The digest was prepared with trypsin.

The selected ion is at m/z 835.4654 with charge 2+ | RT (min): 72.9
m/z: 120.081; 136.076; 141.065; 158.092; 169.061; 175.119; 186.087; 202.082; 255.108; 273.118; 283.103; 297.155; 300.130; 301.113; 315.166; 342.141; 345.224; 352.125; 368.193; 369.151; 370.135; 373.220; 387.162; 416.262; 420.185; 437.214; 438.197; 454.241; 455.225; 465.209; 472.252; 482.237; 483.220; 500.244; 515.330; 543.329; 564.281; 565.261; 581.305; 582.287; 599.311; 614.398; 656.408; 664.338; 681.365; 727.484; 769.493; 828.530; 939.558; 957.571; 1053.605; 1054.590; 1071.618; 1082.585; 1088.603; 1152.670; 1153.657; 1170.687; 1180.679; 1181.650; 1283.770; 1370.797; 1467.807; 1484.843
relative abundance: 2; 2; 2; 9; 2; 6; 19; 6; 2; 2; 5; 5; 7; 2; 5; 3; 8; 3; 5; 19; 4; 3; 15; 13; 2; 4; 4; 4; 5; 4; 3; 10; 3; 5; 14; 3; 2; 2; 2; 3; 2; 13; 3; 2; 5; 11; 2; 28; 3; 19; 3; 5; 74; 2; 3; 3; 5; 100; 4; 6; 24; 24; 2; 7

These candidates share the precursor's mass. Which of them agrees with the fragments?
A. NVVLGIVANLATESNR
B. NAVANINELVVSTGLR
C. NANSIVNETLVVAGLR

C, i.e. NANSIVNETLVVAGLR. The number of matched b and y ions is 1 for A, 4 for B and 18 for C.

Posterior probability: 99%
Fragment assignments:
- 158.092: a2
- 169.061: b2-NH3
- 175.119: y1
- 186.087: b2
- 202.082: internal NS
- 255.108: internal ANS-H2O
- 273.118: internal ANS
- 283.103: b3-NH3
- 297.155: internal NSI-H2O
- 300.130: b3
- 315.166: internal NSI
- 345.224: y3
- 369.151: b4-H2O
- 370.135: b4-NH3
- 387.162: b4
- 416.262: y4
- 472.252: a5
- 482.237: b5-H2O
- 483.220: b5-NH3
- 500.244: b5
- 515.330: y5
- 581.305: b6-H2O
- 582.287: b6-NH3
- 599.311: b6
- 614.398: y6
- 727.484: y7
- 828.530: y8
- 939.558: y9-H2O
- 957.571: y9
- 1053.605: y10-H2O
- 1054.590: y10-NH3
- 1071.618: y10
- 1152.670: y11-H2O
- 1153.657: y11-NH3
- 1170.687: y11
- 1283.770: y12
- 1370.797: y13
- 1467.807: y14-NH3
- 1484.843: y14